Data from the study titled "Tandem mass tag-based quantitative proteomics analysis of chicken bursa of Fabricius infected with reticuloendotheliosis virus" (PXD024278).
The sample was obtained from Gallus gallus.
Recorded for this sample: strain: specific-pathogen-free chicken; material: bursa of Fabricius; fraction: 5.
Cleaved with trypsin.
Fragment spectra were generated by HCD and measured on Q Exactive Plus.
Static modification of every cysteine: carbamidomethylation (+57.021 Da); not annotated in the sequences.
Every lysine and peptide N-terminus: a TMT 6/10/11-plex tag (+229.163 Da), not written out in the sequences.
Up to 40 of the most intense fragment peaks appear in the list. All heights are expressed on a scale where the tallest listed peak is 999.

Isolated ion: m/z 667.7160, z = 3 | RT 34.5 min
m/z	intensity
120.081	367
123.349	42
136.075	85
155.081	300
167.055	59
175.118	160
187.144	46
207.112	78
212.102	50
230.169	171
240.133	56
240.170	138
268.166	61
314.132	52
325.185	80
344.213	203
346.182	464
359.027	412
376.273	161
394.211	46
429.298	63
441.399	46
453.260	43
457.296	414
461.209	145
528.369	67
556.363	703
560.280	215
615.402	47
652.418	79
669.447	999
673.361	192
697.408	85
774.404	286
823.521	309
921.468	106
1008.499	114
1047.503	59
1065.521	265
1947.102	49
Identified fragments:
175.118 y1+
346.182 y3+
461.209 y4+
560.280 y5+
673.361 y6+
774.404 y7+
921.468 y8+
1008.499 y9+
1065.521 y10+
344.213 b1+
457.296 b2+
556.363 b3+
669.447 b4+
823.521 b6+
652.418 b4-NH3+
429.298 a2+
528.369 a3+
155.081 int(PG)
268.166 int(LPG)
325.185 int(PGIG)
120.081 imm F
230.169 tag ion
Suggested sequence: NLVLPGIGSFTIVDGNR (confident, 99%)
Modified residues: only the fixed ones; Calculated mass: 2000.1258 Da; Precursor neutral mass: 2000.126 Da; Stretches of unproven order: P5-G6, G15-N16